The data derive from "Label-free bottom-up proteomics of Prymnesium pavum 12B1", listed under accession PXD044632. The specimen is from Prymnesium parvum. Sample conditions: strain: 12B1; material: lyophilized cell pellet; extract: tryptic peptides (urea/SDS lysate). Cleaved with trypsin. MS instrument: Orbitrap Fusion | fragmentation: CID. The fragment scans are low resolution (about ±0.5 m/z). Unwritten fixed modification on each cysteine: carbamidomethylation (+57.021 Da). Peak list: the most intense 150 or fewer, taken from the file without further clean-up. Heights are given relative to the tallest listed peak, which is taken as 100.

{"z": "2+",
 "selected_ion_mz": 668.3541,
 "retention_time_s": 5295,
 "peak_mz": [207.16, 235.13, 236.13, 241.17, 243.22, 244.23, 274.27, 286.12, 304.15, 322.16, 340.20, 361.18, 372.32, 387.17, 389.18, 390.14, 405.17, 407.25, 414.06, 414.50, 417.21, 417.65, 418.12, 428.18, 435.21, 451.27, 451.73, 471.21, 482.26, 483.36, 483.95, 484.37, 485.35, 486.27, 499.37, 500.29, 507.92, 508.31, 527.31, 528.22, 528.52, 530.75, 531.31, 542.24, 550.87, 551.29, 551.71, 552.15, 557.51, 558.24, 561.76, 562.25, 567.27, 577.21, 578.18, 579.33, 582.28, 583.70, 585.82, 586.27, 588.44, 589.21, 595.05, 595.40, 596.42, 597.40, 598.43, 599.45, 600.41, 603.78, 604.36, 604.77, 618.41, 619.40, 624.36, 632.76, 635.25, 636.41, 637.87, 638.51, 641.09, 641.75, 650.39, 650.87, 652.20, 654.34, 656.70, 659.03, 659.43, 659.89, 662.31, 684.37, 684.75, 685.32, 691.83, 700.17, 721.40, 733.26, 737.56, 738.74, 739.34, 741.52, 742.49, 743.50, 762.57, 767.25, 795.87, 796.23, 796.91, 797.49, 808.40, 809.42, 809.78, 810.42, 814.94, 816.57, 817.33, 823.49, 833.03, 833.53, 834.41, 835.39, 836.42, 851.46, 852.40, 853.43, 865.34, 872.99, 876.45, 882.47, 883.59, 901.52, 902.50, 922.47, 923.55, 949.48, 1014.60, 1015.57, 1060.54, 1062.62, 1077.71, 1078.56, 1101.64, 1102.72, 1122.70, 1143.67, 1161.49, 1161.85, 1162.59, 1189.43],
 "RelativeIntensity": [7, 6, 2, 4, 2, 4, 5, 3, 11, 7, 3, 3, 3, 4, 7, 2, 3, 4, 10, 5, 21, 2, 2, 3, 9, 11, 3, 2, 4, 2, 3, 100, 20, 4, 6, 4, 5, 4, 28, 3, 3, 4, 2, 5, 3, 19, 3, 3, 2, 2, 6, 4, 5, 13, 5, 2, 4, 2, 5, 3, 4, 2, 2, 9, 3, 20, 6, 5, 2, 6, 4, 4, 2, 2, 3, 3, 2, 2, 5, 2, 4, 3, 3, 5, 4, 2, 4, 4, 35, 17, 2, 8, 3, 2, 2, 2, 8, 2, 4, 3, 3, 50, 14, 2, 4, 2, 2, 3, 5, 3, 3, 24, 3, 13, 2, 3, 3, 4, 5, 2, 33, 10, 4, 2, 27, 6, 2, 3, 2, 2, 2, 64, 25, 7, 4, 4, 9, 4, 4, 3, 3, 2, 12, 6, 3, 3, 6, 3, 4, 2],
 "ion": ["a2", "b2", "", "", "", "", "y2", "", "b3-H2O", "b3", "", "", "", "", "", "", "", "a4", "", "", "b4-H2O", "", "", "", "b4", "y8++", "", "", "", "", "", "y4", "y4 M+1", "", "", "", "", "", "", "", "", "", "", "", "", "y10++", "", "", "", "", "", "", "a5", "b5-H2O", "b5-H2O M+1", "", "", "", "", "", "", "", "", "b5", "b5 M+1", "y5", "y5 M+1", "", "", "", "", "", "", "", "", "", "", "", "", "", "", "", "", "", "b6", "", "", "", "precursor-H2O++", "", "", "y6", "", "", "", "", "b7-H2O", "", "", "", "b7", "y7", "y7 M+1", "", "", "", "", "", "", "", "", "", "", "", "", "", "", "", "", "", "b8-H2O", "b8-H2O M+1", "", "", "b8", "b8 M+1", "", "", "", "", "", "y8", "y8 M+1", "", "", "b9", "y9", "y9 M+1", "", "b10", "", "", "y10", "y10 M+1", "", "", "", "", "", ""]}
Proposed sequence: AYSICGSLPLVR (prob. 99%)
PTMs: only the fixed ones
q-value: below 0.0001
Precursor neutral mass: 1334.694 Da
Residues the ladder does not order: A1-Y2, V11-R12